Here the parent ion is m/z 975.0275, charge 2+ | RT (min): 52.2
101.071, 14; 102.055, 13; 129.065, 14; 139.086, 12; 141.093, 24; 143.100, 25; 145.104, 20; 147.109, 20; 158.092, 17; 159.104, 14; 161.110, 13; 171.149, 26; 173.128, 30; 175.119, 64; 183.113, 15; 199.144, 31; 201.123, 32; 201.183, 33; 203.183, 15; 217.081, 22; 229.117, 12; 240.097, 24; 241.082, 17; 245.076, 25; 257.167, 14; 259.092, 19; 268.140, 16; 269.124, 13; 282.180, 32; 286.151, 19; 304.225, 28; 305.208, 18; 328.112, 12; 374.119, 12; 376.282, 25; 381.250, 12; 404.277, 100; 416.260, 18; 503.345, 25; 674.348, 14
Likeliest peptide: [iTRAQ8plex]-VVVTVEQTDEELQR
ID confidence: 90%
Could also be: none
Precursor mass error: -0.8 ppm
Share of listed intensity explained: 37%
Bonds covered: 5 of 13
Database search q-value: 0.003
Protein: Serine palmitoyltransferase 1 (Sptlc1, D4A2H2)
Location: 446-459
Stretches of unproven order: V3-D9, L12-Q13
Ions assigned:
y1	175.12
y3	416.26
y5	674.35
b1	404.28
b2	503.35
y1-NH3	158.09
y2-NH3	286.15
a1	376.28
int. DEE	374.12
imm. Q	101.07
imm. E	102.06
cleaved tag	305.21

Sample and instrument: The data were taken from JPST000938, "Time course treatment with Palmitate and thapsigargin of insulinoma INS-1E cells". The sample comes from Rattus rattus. Sample conditions: material: INS-1E insulinoma cells; strain: INS-1E. The protease here was trypsin. Instrument: LTQ Orbitrap Velos; fragmentation: HCD.